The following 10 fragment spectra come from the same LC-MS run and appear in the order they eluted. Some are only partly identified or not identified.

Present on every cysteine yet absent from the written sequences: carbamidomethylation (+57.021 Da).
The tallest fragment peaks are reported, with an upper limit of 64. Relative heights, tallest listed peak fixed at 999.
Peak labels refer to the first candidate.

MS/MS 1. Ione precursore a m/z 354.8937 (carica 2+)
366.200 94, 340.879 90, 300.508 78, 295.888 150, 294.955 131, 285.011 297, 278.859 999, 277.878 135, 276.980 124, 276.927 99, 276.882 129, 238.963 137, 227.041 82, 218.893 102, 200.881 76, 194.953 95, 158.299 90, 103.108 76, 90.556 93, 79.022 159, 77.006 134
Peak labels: nothing assigned
Peptide matches: unidentified

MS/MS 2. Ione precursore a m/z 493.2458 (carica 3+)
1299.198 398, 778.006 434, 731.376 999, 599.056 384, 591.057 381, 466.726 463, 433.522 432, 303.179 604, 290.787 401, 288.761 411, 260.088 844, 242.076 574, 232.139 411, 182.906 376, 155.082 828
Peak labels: nothing assigned
Peptide matches: unassigned

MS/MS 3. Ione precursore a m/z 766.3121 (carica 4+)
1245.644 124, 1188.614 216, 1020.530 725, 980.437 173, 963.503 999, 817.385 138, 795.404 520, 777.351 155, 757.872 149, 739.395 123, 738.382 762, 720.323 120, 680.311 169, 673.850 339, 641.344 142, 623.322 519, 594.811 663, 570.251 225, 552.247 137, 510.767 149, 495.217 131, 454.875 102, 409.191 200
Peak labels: 409.191 y6(2+) | 680.311 y5 | 817.385 y6 | 980.437 y7
Peptide matches:
1. NNDNQSDNNNNNHMNNDIYHYNNNR (prob. 60%)

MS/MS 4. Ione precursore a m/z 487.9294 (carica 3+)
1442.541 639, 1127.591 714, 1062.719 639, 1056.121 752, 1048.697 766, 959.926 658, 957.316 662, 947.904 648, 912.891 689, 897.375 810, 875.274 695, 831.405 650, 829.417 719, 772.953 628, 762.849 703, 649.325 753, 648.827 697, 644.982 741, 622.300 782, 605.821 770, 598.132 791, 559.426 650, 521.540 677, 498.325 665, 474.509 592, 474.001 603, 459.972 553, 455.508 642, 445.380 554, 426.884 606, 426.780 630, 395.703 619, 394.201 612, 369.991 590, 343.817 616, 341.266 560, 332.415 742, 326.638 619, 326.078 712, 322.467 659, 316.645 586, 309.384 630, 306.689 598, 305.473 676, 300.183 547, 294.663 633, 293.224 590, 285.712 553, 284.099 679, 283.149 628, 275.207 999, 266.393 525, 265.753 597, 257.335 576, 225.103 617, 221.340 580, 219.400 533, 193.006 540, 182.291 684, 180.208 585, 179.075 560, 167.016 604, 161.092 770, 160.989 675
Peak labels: nothing assigned
Peptide matches: unidentified

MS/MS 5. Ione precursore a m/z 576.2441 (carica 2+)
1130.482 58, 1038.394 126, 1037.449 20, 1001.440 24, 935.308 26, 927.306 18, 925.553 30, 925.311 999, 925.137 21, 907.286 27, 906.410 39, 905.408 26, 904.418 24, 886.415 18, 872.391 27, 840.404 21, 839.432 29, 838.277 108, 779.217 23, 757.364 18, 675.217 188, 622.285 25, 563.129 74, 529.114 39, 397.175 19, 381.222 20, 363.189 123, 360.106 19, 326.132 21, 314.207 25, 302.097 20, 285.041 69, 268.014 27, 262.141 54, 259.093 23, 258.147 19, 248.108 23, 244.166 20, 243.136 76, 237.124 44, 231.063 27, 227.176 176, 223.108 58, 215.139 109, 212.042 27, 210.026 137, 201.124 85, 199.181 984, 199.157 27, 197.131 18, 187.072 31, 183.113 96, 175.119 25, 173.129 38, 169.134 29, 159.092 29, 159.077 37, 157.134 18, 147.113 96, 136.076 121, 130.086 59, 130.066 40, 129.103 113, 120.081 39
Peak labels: nothing assigned
Peptide matches: no peptide assigned

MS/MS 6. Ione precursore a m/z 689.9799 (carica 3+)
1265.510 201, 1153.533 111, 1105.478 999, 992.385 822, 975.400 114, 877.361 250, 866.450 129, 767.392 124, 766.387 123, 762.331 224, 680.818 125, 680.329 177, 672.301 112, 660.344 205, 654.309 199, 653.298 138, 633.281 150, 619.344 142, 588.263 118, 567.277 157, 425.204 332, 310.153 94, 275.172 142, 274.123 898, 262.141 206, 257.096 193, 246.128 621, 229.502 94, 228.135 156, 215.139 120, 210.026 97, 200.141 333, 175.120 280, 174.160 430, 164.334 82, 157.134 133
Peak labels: nothing assigned
Peptide matches: not identified

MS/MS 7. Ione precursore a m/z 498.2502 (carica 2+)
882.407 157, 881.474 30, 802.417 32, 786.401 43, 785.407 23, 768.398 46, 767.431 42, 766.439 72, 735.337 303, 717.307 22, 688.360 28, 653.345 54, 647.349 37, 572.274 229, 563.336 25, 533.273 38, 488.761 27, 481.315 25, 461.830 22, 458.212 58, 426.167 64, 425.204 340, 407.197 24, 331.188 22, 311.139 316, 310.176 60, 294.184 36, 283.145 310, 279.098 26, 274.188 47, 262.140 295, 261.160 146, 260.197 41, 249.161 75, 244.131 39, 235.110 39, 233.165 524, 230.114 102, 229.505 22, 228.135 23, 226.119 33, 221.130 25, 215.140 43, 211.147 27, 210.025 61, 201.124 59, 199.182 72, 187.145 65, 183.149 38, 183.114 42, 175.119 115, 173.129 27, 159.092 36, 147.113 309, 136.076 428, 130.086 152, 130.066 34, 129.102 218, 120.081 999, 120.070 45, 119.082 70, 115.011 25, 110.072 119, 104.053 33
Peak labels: 120.081 imm F | 129.102 y1-H2O | 130.086 y1-NH3 | 136.076 imm Y | 147.113 y1 | 233.165 a2 | 244.131 y2-H2O | 261.160 b2 | 262.140 y2 | 279.098 int(YD) | 283.145 int(FY-CO) | 311.139 int(FY) | 407.197 y3-H2O | 425.204 y3 | 426.167 int(FYD) | 458.212 int(FYF) | 572.274 y4 | 735.337 y5 | 882.407 y6
Peptide matches:
1. IFYFYDK (prob. 98%)
Chemical formula: C52H66N8O12; Theoretical neutral mass: 994.4800 Da; Precursor error: +5.8 ppm; Share of listed intensity explained: 71%

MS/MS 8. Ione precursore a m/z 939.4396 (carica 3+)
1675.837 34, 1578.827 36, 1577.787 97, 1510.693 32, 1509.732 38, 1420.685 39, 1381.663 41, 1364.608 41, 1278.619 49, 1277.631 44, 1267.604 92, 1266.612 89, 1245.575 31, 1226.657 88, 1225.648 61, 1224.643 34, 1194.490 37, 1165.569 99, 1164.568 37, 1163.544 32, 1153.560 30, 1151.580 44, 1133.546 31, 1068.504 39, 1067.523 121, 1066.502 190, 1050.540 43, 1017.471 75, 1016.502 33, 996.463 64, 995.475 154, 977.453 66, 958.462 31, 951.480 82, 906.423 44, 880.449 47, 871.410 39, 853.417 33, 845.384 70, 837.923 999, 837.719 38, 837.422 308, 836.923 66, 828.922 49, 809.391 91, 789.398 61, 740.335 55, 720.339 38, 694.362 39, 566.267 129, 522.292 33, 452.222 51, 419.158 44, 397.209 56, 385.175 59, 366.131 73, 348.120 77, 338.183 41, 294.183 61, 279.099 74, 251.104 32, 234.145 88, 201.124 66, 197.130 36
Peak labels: nothing assigned
Peptide matches: no peptide assigned

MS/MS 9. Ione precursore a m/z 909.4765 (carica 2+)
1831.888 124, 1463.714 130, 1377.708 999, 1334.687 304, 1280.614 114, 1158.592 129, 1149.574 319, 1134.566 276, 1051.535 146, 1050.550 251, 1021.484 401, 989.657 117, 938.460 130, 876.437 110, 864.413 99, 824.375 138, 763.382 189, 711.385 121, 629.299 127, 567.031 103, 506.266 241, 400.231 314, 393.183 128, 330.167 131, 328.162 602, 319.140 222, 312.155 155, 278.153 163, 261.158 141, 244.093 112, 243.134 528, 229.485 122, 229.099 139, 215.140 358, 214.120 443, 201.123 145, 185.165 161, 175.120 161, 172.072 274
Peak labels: 175.120 y1 | 214.120 b2 | 328.162 b3 | 824.375 y6 | 1050.550 y8 | 1377.708 y11
Peptide matches:
1. VNNLPMVLICFENVR (prob. 90%)
Chemical formula: C80H132N22O22S2; Theoretical neutral mass: 1816.9328 Da; Precursor error: +3.1 ppm; Share of listed intensity explained: 29%

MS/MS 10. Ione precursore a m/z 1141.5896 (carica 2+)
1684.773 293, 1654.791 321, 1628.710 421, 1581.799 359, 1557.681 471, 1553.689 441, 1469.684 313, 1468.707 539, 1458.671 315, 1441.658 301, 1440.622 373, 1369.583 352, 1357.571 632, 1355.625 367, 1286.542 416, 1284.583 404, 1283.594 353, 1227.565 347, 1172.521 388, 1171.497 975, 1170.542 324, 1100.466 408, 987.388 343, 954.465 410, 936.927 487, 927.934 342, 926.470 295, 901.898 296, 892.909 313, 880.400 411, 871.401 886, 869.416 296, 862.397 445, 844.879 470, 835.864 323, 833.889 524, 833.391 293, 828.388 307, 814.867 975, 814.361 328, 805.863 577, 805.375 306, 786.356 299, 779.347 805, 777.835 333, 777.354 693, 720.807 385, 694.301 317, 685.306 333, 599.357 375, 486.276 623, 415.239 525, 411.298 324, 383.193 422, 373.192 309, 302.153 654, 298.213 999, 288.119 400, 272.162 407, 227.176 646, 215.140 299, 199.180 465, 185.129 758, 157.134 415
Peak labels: nothing assigned
Peptide matches: no reliable match

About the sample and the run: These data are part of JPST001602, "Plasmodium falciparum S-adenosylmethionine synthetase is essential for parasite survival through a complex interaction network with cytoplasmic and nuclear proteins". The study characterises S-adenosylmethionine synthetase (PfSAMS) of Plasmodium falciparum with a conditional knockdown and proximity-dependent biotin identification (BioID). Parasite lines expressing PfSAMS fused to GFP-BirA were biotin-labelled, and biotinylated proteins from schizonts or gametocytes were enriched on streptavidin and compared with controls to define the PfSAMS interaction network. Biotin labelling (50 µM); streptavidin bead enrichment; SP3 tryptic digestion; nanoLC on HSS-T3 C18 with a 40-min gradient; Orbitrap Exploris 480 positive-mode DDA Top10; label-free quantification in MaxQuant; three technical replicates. Sample conditions: organism: Plasmodium falciparum; strain: NF54; extract: streptavidin pull-down of biotinylated proteins; method: nanoLC-MS/MS Orbitrap Exploris 480 DDA positive mode. Peptides were generated by digestion with trypsin. The technique used to fragment the peptides was HCD.